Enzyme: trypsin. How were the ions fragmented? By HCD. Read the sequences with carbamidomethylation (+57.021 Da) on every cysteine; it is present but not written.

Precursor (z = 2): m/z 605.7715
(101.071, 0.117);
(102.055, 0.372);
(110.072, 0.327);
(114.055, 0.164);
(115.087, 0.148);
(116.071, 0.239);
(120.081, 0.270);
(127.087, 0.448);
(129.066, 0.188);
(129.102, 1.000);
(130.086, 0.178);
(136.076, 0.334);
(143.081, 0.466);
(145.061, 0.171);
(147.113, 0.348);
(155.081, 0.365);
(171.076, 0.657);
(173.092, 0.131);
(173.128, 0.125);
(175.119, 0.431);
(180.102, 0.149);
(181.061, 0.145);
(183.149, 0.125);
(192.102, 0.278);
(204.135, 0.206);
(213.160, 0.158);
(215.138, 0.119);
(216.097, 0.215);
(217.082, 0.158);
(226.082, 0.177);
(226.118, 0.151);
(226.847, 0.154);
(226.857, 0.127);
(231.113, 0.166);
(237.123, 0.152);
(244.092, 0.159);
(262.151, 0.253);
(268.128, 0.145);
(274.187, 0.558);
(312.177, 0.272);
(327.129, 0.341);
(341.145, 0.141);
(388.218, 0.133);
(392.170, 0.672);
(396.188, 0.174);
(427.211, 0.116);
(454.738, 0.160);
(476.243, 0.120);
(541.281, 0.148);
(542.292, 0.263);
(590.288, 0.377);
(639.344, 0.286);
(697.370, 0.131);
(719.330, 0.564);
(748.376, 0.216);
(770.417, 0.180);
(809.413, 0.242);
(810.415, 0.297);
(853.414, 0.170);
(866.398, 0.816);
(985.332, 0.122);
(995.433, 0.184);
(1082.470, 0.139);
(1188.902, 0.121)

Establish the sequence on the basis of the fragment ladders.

At charge 2+, a precursor m/z of 605.7715 gives a neutral mass of 1209.528 Da.

y series (read from the C-terminus; start 19.018, water plus a proton):
y1 175.119: +156.101 = R
y2 274.187: +99.068 = V
y4 476.243: +202.056 = tentatively D + S, order unknown
y5 590.288: +114.045 = N
y6 719.330: +129.042 = E
y7 866.398: +147.068 = F
y8 995.433: +129.035 = E
y9 1082.470: +87.037 = S
Interval from the last y ion to the full peptide (MH+): 128.07 = tentatively Q, or A + G, order unknown

b ladder, read from the N-terminal end, beginning with a proton (1.007):
b(n) 129.066: +128.059 = tentatively Q, or A + G, order unknown
b(n) 216.097: +87.031 = S

That gives [128.059 Da]SEFEN[202.056 Da]VR; these steps do not settle the rest.

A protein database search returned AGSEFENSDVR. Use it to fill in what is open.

The gap of 128.059 is AG, calculated 128.059.
The gap of 202.056 is SD, calculated 202.059.
Peptide mass: 1209.526 Da (calculated).

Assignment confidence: 0.99
Identified fragments:
* 101.071 = a2
* 102.055 = immonium E
* 120.081 = immonium F
* 129.066 = b2
* 175.119 = y1
* 216.097 = b3
* 274.187 = y2
* 327.129 = b4-H2O
* 476.243 = y4
* 590.288 = y5
* 719.330 = y6
* 866.398 = y7
* 995.433 = y8
* 1082.470 = y9